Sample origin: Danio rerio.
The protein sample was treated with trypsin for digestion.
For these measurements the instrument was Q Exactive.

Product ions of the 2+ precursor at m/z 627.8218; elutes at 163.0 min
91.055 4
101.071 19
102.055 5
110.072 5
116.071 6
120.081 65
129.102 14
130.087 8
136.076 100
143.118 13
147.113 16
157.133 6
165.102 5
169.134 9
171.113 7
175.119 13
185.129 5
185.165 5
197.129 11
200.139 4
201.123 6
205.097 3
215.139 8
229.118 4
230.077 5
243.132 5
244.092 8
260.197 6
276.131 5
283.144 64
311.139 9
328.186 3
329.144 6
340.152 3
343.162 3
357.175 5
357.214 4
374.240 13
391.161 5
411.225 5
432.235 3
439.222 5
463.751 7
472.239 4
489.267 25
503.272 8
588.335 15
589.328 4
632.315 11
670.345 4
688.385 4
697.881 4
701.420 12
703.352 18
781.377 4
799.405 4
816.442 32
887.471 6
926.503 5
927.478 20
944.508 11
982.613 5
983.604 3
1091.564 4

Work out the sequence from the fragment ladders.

For the precursor at m/z 627.8218 in charge state 2+, the neutral mass is 1253.629 Da.

y series, C-terminal residue first, counted from water plus a proton (19.018):
y1 147.113: +128.095 = K
y2 260.197: +113.084 = L/I
y3 374.240: +114.043 = N
y4 489.267: +115.027 = D
y5 588.335: +99.068 = V
y6 701.420: +113.085 = L/I
y7 816.442: +115.022 = D
y8 944.508: +128.066 = Q
y9 1091.564: +147.056 = F
From the last y ion to the intact peptide (MH+): 163.07 = Y

Record: peptide YFQDLVDNLK, matched; mass 1253.629 Da, calculated. Caveat: nothing in these steps tells L from I.

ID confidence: very strong
Annotated peaks: 136.076 imm Y, 120.081 imm F, 283.144 a2, 816.442 y7, 489.267 y4, 927.478 y8-NH3, 101.071 imm Q, 147.113 y1, 588.335 y5, 129.102 y1-H2O, 374.240 y3, 701.420 y6, 944.508 y8, 311.139 b2, 244.092 internal-QD, 130.087 y1-NH3, 463.751 y8-H2O^2, 201.123 internal-DL-CO, 260.197 y2, 329.144 internal-VDN, 357.175 internal-QDL, 391.161 internal-FQD, 230.077 internal-DN, 472.239 y4-NH3, 1091.564 y9, 229.118 internal-DL, 357.214 y3-NH3, 343.162 internal-DNL, 328.186 internal-DLV